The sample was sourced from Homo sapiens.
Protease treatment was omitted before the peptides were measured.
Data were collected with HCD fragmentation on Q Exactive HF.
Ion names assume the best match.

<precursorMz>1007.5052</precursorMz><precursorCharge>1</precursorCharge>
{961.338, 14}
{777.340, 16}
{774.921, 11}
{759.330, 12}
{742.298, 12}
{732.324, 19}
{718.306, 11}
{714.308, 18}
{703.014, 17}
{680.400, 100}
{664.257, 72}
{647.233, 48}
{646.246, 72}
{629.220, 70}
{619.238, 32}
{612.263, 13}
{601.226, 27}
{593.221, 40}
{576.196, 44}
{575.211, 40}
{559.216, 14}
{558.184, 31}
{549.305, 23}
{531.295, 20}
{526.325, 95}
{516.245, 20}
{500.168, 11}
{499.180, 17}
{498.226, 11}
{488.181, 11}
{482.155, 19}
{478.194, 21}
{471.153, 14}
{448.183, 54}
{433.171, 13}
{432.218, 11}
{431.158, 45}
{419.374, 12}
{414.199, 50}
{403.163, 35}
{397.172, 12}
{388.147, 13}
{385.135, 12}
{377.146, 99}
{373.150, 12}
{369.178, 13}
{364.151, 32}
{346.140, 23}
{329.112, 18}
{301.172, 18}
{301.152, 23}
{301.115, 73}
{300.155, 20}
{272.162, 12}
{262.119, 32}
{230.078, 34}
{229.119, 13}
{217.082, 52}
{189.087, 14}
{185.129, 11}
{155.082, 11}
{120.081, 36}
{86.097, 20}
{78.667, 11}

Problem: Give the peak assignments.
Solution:
86.097	imm L/I
120.081	imm F
189.087	a2
217.082	b2
300.155	internal DAI
301.115	internal NDA
364.151	b3
377.146	internal FND
414.199	internal NDAI
448.183	internal FNDA
478.194	b4
575.211	b5-18
576.196	b5-17
593.221	b5
646.246	b6-18
647.233	b6-17
664.257	b6
759.330	b7-18
777.340	b7

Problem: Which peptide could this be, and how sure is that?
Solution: SEFNDAIVI
Certainty: very strong
Alternative assignments: none

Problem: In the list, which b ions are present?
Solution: b2, b3, b4, b5, b6 and b7.